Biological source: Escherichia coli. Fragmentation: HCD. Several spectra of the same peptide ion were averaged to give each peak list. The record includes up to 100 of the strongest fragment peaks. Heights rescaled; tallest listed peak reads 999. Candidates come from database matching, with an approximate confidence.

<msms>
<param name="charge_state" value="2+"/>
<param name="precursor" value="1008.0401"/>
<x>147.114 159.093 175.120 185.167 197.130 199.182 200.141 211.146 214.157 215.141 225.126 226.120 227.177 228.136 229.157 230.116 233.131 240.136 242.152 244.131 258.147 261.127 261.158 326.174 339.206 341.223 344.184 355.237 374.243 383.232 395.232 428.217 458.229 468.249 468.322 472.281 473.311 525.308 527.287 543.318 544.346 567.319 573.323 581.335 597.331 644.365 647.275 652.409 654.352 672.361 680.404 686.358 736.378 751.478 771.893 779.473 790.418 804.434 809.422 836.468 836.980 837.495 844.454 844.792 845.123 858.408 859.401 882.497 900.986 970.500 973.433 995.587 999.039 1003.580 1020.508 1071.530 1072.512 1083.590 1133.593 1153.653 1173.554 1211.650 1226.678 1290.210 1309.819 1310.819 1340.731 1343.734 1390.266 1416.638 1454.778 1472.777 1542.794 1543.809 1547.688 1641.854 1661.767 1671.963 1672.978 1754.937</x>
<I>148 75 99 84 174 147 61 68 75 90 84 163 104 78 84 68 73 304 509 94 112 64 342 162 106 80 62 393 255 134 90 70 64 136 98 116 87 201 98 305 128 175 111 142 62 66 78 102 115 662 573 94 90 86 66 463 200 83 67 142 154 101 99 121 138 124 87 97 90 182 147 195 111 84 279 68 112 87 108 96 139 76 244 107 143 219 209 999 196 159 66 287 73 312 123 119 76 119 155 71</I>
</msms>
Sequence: LTEKAEPLISEMEAVINK
Estimated confidence: 99%
Modifications: none | Elemental formula: C88H151N21O30S | Intensity explained: 49% | Organism: Escherichia coli | Order taken from the database: L1-T2, P7-L8, S10-E11, M12-E13
Matched peaks: 147.114 y1; 197.130 b2-H2O; 199.182 int LI-CO; 200.141 int KA; 211.146 int PL; 215.141 b2; 227.177 int LI; 228.136 int IN; 240.136 int EK-H2O; 244.131 y2-NH3; 258.147 int EK; 261.158 y2; 326.174 b3-H2O; 344.184 b3; 374.243 y3; 458.229 int EKAE; 472.281 b4; 473.311 y4; 525.308 b5-H2O; 543.318 b5; 544.346 y5; 597.331 b11-H2O 2+; 644.365 a6; 654.352 b6-H2O; 672.361 b6; 736.378 b13 2+; 771.893 b14 2+; 804.434 y7; 836.468 y15 2+; 836.980 y15 2+ M+1; 837.495 y15 2+ M+2; 882.497 b8; 900.986 y16 2+; 995.587 b9; 999.039 precursor-H2O 2+; 1020.508 y9; 1133.593 y10; 1211.650 b11; 1343.734 y12; 1454.778 y13-H2O; 1472.777 y13; 1542.794 b14; 1543.809 y14; 1641.854 b15; 1754.937 b16